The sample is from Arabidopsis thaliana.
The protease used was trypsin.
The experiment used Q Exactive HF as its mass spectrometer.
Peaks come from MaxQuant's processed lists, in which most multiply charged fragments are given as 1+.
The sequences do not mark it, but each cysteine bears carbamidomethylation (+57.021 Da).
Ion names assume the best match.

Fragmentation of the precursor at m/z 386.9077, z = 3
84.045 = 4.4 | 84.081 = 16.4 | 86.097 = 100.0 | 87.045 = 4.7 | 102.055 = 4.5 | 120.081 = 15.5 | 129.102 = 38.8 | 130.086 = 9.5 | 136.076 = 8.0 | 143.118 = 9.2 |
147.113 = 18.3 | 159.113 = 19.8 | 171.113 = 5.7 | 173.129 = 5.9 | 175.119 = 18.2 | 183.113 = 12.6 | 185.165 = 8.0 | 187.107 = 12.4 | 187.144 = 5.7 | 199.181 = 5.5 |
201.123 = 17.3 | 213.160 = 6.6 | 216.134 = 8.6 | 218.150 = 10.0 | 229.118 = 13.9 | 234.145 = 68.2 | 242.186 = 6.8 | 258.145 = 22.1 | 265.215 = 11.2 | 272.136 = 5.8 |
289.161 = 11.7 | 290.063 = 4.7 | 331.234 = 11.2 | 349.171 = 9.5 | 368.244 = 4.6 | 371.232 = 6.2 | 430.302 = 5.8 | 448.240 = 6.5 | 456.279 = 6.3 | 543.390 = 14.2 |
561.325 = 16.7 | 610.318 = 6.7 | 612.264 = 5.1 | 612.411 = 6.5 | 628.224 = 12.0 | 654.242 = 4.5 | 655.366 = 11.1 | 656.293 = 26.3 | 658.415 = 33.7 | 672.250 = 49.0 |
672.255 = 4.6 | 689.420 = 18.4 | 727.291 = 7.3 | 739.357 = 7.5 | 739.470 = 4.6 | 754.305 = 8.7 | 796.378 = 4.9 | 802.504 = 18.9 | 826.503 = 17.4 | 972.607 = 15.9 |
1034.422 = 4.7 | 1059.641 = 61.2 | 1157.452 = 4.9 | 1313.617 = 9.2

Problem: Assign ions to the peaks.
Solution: 86.097 imm. L/I; 234.145 y2; 1059.641 y10; 129.102 y1-H2O; 258.145 SGL internal; 159.113 a2; 802.504 y7; 689.420 y6; 147.113 y1; 561.325 y5; 84.081 imm. K-NH3; 972.607 y9; 187.107 b2; 130.086 y1-NH3; 349.171 y3; 143.118 GL-CO internal; 216.134 a3; 185.165 LV-CO internal; 242.186 LK internal; 213.160 LV internal; 448.240 y4; 456.279 KLVD internal; 371.232 SGLL internal; 171.113 GL internal

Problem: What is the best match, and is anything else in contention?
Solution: VSGLLKLVDSK
Match confidence: 99%

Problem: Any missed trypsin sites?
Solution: Missed cleavage count: 1; located after K6.

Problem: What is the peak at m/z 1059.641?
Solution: The ion y10 accounts for m/z 1059.641: the last 10 residues (SGLLKLVDSK), charge 1+.